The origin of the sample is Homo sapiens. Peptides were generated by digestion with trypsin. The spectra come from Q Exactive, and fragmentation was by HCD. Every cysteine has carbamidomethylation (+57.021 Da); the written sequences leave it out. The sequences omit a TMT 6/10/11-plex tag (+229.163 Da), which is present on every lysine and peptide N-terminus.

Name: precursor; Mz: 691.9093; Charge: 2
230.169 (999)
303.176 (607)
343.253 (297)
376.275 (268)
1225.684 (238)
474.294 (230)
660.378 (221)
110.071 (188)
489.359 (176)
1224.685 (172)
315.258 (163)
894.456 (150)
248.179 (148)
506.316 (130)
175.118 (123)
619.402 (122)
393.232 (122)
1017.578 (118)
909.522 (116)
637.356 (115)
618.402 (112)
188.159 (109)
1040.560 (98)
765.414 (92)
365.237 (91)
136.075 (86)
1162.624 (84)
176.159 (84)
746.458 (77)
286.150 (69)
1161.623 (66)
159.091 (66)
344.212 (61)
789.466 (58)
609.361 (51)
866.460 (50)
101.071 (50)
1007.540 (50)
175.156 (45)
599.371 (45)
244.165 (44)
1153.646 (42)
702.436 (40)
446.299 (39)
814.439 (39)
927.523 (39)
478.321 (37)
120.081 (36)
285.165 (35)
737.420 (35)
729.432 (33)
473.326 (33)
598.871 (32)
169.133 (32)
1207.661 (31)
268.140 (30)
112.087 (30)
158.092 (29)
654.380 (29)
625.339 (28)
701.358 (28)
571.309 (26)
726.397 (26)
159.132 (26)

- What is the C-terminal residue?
  The residue is lysine (K).

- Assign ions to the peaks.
  376.275	y1
489.359	y2
618.402	y3
746.458	y4
909.522	y5
1040.560	y6
343.253	b1
474.294	b2
637.356	b3
765.414	b4
894.456	b5
1007.540	b6
729.432	y4-NH3
315.258	a1
446.299	a2
609.361	a3
737.420	a4
866.460	a5
101.071	imm(Q)
136.075	imm(Y)
230.169	intact tag

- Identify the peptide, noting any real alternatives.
  - LMYQELK, 99%